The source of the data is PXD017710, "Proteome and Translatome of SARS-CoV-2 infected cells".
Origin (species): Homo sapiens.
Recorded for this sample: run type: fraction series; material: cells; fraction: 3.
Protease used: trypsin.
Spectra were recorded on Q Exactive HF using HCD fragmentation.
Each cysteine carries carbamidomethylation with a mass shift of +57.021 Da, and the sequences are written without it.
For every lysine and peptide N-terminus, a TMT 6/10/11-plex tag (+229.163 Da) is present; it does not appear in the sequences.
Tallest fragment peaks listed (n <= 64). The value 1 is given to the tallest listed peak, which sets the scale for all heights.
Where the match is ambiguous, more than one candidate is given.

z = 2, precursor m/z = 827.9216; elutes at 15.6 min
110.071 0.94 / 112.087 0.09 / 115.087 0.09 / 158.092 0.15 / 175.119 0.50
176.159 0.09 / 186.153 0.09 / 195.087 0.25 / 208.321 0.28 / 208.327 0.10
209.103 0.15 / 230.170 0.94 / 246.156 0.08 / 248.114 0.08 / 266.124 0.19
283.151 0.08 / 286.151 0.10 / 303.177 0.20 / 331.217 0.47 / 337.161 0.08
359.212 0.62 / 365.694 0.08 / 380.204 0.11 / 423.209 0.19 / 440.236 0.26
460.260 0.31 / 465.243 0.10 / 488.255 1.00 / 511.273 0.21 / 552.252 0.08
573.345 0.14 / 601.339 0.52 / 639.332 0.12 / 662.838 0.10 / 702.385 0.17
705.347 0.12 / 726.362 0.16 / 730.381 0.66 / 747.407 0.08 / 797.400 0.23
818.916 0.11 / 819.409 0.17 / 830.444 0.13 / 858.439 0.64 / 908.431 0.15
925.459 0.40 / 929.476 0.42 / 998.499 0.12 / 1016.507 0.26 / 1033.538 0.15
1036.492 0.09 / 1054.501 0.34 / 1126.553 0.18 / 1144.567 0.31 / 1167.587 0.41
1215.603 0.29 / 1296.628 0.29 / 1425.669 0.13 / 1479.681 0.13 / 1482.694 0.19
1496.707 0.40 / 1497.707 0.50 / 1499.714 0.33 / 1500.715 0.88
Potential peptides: {"EELEQASQAHGAR": 0.99}
Calculated monoisotopic mass: 1653.8274 Da | Matched intensity: 76% | Protein match: Nuclear mitotic apparatus protein 1 (NUMA1, Q14980) | Location: 483-495 | Neutral mass: 1653.829 Da | Stretches of unproven order: none
Assignments: {"b2+": 488.255, "cleaved tag": 230.170, "imm H": 110.071, "b4+": 730.381, "b5+": 858.439, "b1+": 359.212, "b3+": 601.339, "y1+": 175.119, "a1+": 331.217, "b6+": 929.476, "y11+": 1167.587, "y9+": 925.459, "y10+": 1054.501, "a2+": 460.260, "b8+": 1144.567, "y12+": 1296.628, "b9+": 1215.603, "y4+": 440.236, "b7+": 1016.507, "internal HG": 195.087, "y8+": 797.400, "y5+": 511.273, "y3+": 303.177, "internal AHG": 266.124, "y4-NH3+": 423.209, "b8-H2O+": 1126.553, "precursor-NH3++": 819.409, "a4+": 702.385, "y7+": 726.362, "y9-NH3+": 908.431, "internal AH": 209.103, "y1-NH3+": 158.092, "a3+": 573.345, "a5+": 830.444, "b7-H2O+": 998.499, "y6+": 639.332, "b11++": 705.347, "precursor-H2O++": 818.916, "y3-NH3+": 286.151, "imm R-NH3": 112.087, "y10-H2O+": 1036.492, "y2+": 246.156, "internal QAH": 337.161}